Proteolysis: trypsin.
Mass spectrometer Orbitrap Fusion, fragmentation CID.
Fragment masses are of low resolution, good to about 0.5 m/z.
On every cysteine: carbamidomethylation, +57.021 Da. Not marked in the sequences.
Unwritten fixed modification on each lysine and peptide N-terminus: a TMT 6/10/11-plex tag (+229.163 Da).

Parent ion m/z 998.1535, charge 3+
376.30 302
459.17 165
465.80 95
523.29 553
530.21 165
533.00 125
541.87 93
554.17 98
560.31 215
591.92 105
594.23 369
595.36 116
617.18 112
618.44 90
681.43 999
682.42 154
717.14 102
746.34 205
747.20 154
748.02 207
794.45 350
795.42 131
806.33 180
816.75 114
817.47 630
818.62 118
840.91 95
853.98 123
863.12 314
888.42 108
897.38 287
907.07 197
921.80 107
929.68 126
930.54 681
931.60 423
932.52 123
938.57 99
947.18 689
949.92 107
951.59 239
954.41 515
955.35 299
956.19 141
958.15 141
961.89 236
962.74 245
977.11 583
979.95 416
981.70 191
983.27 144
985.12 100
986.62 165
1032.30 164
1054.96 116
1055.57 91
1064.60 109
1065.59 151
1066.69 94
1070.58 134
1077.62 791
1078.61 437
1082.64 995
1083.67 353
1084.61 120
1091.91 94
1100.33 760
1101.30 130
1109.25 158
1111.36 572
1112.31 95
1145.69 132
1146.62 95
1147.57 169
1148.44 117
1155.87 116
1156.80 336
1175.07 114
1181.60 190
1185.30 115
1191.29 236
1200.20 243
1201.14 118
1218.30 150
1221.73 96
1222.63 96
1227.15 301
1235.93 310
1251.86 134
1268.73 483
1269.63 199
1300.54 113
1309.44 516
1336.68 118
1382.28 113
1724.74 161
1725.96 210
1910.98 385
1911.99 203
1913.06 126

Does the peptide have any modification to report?
Yes, the peptide bears oxidation on M21.

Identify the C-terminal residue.
Lysine, written K.

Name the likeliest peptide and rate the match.
CGIWALFGSDDCLSVQCLSAM(+15.99)K, confident, 99%

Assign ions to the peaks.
{"y4+": 681.43, "y7+": 1082.64, "b7+": 1077.62, "b17++": 1100.33, "b15-H2O++": 947.18, "b6+": 930.54, "b5+": 817.47, "y2+": 523.29, "b21++": 1309.44, "y6+": 954.41, "y9+": 1268.73, "b7+ isotope": 1078.61, "b6+ isotope": 931.60, "b15+": 1910.98, "y3+": 594.23, "y7+ isotope": 1083.67, "y5+": 794.45, "b18++": 1156.80, "b13++": 863.12, "b20++": 1235.93, "y1+": 376.30, "y6+ isotope": 955.35, "b19++": 1200.20, "b19-H2O++": 1191.29, "b3+": 560.31, "b4+": 746.34, "b15+ isotope": 1911.99, "y9+ isotope": 1269.63, "y8+": 1181.60, "b12++": 806.33, "b18-H2O++": 1147.57, "y16++": 1032.30, "b13+": 1724.74, "y4+ isotope": 682.42, "y7-NH3+": 1065.59, "y5+ isotope": 795.42, "b13-H2O++": 853.98, "b5+ isotope": 818.62, "b10+": 1336.68, "y3+ isotope": 595.36, "y7-H2O+": 1064.60, "b9+": 1221.73, "y7-NH3+ isotope": 1066.69, "y7++": 541.87}

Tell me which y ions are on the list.
y1, y2, y3, y4, y5, y6, y7, y8, y9 and y16.